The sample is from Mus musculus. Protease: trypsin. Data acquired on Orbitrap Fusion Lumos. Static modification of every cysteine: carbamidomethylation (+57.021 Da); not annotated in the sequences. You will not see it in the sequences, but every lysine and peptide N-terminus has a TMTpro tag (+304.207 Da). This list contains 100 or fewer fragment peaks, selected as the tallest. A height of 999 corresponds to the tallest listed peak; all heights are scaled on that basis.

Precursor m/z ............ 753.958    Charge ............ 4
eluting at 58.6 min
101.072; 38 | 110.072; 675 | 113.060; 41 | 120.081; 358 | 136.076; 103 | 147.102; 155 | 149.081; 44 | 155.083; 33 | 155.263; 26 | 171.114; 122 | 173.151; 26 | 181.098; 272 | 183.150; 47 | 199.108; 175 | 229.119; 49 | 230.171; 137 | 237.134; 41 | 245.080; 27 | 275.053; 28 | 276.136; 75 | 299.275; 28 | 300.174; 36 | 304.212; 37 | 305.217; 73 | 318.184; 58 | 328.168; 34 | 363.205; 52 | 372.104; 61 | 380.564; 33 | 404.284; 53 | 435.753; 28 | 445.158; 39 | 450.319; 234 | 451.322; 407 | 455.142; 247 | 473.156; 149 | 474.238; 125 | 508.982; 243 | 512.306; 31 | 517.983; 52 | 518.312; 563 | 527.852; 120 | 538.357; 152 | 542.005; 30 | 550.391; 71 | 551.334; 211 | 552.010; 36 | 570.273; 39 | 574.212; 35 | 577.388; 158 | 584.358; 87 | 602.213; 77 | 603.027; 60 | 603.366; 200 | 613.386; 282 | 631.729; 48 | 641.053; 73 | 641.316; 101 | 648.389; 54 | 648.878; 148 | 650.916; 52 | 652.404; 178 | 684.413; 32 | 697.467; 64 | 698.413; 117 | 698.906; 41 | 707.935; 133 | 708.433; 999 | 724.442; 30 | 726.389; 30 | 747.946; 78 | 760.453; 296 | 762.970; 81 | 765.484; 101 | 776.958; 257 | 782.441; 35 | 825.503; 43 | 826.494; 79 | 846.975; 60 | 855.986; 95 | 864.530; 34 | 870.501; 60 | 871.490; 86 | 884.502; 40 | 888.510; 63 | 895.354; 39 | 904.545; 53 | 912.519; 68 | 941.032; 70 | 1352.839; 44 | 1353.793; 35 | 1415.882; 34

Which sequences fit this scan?
KFGLVFDHVVGIVEVINSK
Confidence: near certain, 99%

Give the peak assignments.
451.322: y1 | 538.357: y2 | 652.404: y3 | 765.484: y4 | 864.530: y5 | 603.366: y8^2 | 527.852: b4^2 | 577.388: b5^2 | 650.916: b6^2 | 1415.882: b7 | 708.433: b7^2 | 776.958: b8^2 | 518.312: b8^3 | 826.494: b9^2 | 551.334: b9^3 | 584.358: b10^3 | 904.545: b11^2 | 641.053: b12^3 | 318.184: y3-17^2 | 171.114: internal GL | 229.119: internal VE | 237.134: internal HV | 110.072: imm(H) | 120.081: imm(F) | 305.217: tag ion

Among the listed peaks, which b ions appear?
b4, b5, b6, b7, b8, b9, b10, b11 and b12.

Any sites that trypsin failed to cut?
The missed-cleavage count is 1, with no cut after K1.